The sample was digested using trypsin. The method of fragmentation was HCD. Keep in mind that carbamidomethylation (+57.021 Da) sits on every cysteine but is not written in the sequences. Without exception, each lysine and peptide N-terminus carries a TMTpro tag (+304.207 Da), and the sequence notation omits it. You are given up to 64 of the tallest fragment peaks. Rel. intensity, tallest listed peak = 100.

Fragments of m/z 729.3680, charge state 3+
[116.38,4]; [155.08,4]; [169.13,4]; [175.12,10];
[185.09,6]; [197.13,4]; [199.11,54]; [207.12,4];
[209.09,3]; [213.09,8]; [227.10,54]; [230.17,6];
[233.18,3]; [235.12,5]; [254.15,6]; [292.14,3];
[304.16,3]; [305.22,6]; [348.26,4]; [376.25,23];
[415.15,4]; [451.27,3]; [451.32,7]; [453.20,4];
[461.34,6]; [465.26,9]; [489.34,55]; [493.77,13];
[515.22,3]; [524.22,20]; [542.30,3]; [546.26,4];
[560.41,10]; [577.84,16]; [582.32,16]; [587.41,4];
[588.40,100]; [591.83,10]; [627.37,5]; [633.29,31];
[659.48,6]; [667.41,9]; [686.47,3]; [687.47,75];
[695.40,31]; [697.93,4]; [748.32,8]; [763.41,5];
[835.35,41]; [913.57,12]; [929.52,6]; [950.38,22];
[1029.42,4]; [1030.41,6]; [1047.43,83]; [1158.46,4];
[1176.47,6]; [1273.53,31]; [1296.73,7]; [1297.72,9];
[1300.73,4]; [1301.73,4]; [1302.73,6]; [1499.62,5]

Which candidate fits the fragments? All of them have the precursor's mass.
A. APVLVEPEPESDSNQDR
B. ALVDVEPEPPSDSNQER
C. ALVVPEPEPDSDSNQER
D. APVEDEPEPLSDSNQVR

Choice C (ALVVPEPEPDSDSNQER).

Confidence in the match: confident, 99%
Peak labels:
m/z 169.13: internal VP-CO
m/z 175.12: y1
m/z 185.09: internal PD-CO
m/z 197.13: internal VP
m/z 199.11: internal PE-CO
m/z 209.09: internal PE-H2O
m/z 213.09: internal PD
m/z 227.10: internal PE
m/z 304.16: y2
m/z 305.22: whole tag
m/z 348.26: a1
m/z 376.25: b1
m/z 415.15: internal PDSD
m/z 453.20: internal PEPE
m/z 461.34: a2
m/z 489.34: b2
m/z 515.22: y9-H2O^2+
m/z 524.22: y9^2+
m/z 546.26: y4
m/z 560.41: a3
m/z 588.40: b3
m/z 633.29: y5
m/z 659.48: a4
m/z 687.47: b4
m/z 748.32: y6
m/z 835.35: y7
m/z 913.57: b6
m/z 950.38: y8
m/z 1029.42: y9-H2O
m/z 1030.41: y9-NH3
m/z 1047.43: y9
m/z 1158.46: y10-H2O
m/z 1176.47: y10
m/z 1273.53: y11
m/z 1499.62: y13